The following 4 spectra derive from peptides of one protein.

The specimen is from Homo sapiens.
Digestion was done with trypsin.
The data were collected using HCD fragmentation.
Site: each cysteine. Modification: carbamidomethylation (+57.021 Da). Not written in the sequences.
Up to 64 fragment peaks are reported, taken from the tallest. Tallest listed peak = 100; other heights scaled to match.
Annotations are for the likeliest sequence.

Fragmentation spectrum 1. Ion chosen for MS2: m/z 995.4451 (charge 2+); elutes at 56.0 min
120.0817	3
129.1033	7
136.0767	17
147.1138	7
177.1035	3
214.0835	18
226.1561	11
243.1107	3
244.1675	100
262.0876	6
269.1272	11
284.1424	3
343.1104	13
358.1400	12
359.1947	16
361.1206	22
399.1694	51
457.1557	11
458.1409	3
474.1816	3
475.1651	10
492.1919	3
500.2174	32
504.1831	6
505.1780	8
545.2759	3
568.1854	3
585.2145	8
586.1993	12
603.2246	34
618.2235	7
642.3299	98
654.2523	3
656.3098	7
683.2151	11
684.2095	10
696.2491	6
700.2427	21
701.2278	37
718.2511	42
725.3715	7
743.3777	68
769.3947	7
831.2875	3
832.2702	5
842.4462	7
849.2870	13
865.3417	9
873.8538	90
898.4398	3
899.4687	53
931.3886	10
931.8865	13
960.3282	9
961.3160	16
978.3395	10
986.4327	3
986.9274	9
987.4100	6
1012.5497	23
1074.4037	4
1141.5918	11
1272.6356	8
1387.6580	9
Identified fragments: 147.11 y1 +K | 244.17 y2 +P | 359.19 y3 +D | 545.28 y4 +W | 642.33 y5 +P | 743.38 y6 +T | 842.45 y7 +V | 899.47 y8 +G | 1012.55 y9 +I | 1141.59 y10 +E | 1272.64 y11 +M | 1387.66 y12 +D | 361.12 b3 +(+43.01)-N(+0.98)AM | 475.17 b4 +N | 603.22 b5 +Q | 718.25 b6 +D | 849.29 b7 +M | 978.34 b8 +E | 129.10 y1-H2O | 226.16 y2-H2O | 725.37 y6-H2O | 343.11 b3-H2O | 457.16 b4-H2O | 458.14 b4-NH3 | 585.21 b5-H2O | 586.20 b5-NH3 | 700.24 b6-H2O | 701.23 b6-NH3 | 831.29 b7-H2O | 832.27 b7-NH3 | 960.33 b8-H2O | 961.32 b8-NH3 | 1074.40 b9-NH3 | 986.43 prec-H2O²⁺ | 986.93 prec-NH3²⁺ | 243.11 internal NQ | 284.14 internal PW | 358.14 internal NQD | 399.17 internal PWD | 500.22 internal TPWD | 504.18 internal QDME
Suggested sequence: (+43.01)-N(+0.98)AMNQDMEIGVTPWDPK, confident

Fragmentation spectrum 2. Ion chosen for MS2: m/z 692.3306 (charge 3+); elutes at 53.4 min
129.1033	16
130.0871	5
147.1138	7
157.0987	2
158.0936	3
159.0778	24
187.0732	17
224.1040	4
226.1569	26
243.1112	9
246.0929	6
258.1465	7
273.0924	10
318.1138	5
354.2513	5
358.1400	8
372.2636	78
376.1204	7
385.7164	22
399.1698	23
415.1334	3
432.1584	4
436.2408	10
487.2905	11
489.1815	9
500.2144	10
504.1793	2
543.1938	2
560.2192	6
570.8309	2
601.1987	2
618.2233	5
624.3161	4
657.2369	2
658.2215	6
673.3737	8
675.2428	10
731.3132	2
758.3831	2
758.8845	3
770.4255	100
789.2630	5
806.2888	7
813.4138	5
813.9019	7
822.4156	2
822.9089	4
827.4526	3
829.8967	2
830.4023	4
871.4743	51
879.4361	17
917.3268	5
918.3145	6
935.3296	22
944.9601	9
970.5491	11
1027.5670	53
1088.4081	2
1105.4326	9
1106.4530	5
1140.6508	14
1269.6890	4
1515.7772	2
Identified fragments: 147.11 y1 +K | 372.26 y3 +PK | 487.29 y4 +D | 673.37 y5 +W | 770.43 y6 +P | 385.72 y6²⁺ | 871.47 y7 +T | 436.24 y7²⁺ | 970.55 y8 +V | 1027.57 y9 +G | 1140.65 y10 +I | 570.83 y10²⁺ | 1269.69 y11 +E | 1515.78 y13 +DM | 758.38 y13²⁺ | 822.42 y14²⁺ +Q | 879.44 y15²⁺ +N | 944.96 y16²⁺ +M | 187.07 b2 +N(+0.98)A | 318.11 b3 +M | 432.16 b4 +N | 560.22 b5 +Q | 675.24 b6 +D | 806.29 b7 +M | 935.33 b8 +E | 1105.43 b10 +IG | 129.10 y1-H2O | 130.09 y1-NH3 | 354.25 y3-H2O | 813.41 y14-H2O²⁺ | 813.90 y14-NH3²⁺ | 415.13 b4-NH3 | 543.19 b5-NH3 | 657.24 b6-H2O | 658.22 b6-NH3 | 789.26 b7-NH3 | 917.33 b8-H2O | 918.31 b8-NH3 | 1088.41 b10-NH3 | 159.08 a2 | 157.10 internal GV | 226.16 internal PK | 243.11 internal NQ | 246.09 internal MN | 258.15 internal GVT | 358.14 internal NQD | 376.12 internal DME | 399.17 internal PWD | 489.18 internal MNQD | 500.21 internal TPWD | 504.18 internal QDME | 624.32 internal PWDPK | 758.88 y13²⁺ iso1
Suggested sequence: N(+0.98)AMNQDMEIGVTPWDPKK, confident

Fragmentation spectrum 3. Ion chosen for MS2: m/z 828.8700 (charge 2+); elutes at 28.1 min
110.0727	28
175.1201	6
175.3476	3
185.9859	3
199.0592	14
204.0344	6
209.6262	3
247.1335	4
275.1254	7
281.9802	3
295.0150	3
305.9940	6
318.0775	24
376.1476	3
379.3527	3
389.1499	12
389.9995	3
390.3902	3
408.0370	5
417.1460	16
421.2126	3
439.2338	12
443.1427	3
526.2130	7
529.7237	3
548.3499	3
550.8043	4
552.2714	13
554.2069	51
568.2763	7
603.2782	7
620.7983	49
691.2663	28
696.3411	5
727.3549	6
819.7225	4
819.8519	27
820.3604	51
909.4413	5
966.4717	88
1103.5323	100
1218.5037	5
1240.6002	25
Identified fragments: 175.12 y1 +R | 439.23 y3 +TY | 568.28 y4 +E | 696.34 y5 +Q | 909.44 y7 +NV | 966.47 y8 +G | 1103.53 y9 +H | 552.27 y9²⁺ | 1240.60 y10 +H | 620.80 y10²⁺ | 727.35 y12²⁺ +NV | 554.21 b4 | 691.27 b5 +H | 1218.50 b10 | 421.21 y3-H2O | 819.85 prec-H2O²⁺ | 820.36 prec-NH3²⁺ | 247.13 internal HH-CO | 275.13 internal HH | 110.07 imm(H)
Suggested sequence: (+43.01)-CNVHHGNVQETYR, probable

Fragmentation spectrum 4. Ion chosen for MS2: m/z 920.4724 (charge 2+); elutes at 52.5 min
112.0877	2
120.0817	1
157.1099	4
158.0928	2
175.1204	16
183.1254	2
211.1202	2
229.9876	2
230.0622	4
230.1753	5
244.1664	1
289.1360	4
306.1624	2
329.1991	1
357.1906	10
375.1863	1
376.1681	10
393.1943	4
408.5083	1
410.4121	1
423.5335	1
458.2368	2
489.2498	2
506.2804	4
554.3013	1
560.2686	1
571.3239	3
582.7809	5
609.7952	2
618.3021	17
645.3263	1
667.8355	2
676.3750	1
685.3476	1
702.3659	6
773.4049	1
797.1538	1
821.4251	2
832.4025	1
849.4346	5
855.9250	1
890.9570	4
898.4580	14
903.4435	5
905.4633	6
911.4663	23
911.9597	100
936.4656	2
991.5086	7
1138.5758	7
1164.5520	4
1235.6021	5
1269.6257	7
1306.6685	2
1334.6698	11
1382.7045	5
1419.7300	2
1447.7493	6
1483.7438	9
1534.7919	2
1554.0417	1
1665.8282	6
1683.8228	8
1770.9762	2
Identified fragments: 175.12 y1 +R | 306.16 y2 +M | 393.19 y3 +S | 506.28 y4 +I | 991.51 y9 | 1138.58 y10 +F | 1269.63 y11 +M | 1382.70 y12 +L | 1483.74 y13 +T | 1683.82 y15 +AE | 357.19 b3 +RAE | 458.24 b4 +T | 571.32 b5 +L | 702.37 b6 +M | 849.43 b7 +F | 936.47 b8 +S | 1164.55 b10 +NN | 582.78 b10²⁺ | 1235.60 b11 +A | 618.30 b11²⁺ | 1334.67 b12 +V | 667.84 b12²⁺ | 1447.75 b13 +I | 1534.79 b14 +S | 1665.83 b15 +M | 157.11 y1-H2O | 158.09 y1-NH3 | 289.14 y2-NH3 | 375.19 y3-H2O | 376.17 y3-NH3 | 489.25 y4-NH3 | 773.40 y7-NH3 | 211.12 b2-NH3 | 554.30 b5-NH3 | 685.35 b6-NH3 | 832.40 b7-NH3 | 329.20 a3 | 1306.67 a12 | 911.47 prec-H2O²⁺ | 911.96 prec-NH3²⁺ | 112.09 imm(R-NH3) | 120.08 imm(F)
Suggested sequence: RAETLMFSNNAVISMR, confident

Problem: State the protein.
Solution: G protein-activated inward rectifier potassium channel 4 (KCNJ5, P48544).

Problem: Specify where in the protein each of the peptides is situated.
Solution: NAMNQDMEIGVTPWDPK (7-23), NAMNQDMEIGVTPWDPKK (7-24), CNVHHGNVQETYR (60-72), RAETLMFSNNAVISMR (196-211).

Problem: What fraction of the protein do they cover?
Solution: They cover 11% of the protein, 47 of its 419 residues.